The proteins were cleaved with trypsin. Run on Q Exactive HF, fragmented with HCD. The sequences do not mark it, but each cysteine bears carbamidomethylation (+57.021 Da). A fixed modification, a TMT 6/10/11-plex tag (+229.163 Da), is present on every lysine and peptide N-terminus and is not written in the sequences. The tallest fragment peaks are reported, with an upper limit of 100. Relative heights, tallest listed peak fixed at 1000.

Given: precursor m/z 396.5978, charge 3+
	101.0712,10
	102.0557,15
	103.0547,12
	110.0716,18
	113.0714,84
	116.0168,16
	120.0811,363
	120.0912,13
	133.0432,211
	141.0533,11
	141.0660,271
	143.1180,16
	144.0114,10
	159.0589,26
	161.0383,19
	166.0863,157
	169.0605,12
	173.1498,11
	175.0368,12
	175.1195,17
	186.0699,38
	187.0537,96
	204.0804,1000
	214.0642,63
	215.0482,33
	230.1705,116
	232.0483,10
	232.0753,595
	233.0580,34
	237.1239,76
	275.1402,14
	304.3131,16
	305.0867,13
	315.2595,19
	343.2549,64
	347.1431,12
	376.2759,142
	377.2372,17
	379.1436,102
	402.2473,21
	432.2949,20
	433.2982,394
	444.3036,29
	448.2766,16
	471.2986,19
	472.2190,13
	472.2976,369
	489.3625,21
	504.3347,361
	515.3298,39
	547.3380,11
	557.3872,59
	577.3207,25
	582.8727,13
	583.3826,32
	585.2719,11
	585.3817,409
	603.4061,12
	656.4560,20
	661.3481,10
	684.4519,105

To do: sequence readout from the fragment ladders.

The precursor, m/z 396.5978 with charge state 3+, has neutral mass 1186.772 Da.

Stepping through the y ions from the C-terminus, beginning from water plus a proton (19.018):
y1 376.2759: +357.2581 = K(+229.16)
y2 433.2982: +57.0223 = G
y3 504.3347: +71.0365 = A
y4 603.4061: +99.0714 = V
Final y -> MH+: 584.37 = an open gap

b ladder, read from the N-terminal end, beginning with a proton (1.007):
b1 343.2549: +342.2476 = L/I with the terminal +229.16
b2 472.2976: +129.0427 = E
b3 585.3817: +113.0841 = L/I
b4 684.4519: +99.0702 = V
From the end of the b ladder to the whole peptide (MH+, less water): 485.32 = a gap consistent with K(+229.16) + Q

It matches LELVAGK, which is 1186.769 Da by calculation. The steps do not tell L from I, so the letters chosen there are not shown by the ladders.

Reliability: 0.99
Matched peaks:
376.2759	y1
433.2982	y2
504.3347	y3
603.4061	y4
343.2549	b1
472.2976	b2
585.3817	b3
684.4519	b4
315.2595	a1
444.3036	a2
557.3872	a3
656.4560	a4
102.0557	imm. E
230.1705	intact tag